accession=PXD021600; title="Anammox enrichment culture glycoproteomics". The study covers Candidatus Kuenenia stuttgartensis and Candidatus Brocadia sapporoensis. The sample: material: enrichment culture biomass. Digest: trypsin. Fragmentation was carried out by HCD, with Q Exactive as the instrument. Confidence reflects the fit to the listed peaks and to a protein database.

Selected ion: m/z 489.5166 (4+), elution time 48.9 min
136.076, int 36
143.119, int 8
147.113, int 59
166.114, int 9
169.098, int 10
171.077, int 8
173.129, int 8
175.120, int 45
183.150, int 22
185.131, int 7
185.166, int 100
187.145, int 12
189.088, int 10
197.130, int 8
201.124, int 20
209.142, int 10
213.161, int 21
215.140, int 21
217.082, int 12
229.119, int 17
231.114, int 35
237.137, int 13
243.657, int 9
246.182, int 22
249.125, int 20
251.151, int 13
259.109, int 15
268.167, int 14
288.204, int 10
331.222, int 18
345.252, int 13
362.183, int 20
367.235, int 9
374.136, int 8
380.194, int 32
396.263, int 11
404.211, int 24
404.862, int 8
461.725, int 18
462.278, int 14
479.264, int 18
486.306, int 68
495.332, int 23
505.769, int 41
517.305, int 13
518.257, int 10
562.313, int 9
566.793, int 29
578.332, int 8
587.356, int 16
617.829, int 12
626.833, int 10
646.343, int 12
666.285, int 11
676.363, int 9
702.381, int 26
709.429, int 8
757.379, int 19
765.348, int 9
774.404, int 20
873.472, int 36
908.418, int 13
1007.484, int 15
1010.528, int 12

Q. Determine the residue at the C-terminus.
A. That is arginine (R).

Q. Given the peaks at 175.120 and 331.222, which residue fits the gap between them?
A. The separation is 156.102, consistent with arginine (R) at residue mass 156.101.

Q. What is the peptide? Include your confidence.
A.
1. KPAVVVDNPLDTYPDRR [99%]

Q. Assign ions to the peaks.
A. y1 at 175.12, y2 at 331.22, y2 2+ at 166.11, y6 2+ at 404.21, y7 2+ at 461.73, y9 2+ at 566.79, b4 at 396.26, b5 at 495.33, b7 at 709.43, b10 2+ at 517.31, internal PAV at 268.17, internal PAVV at 367.24, imm. Y at 136.08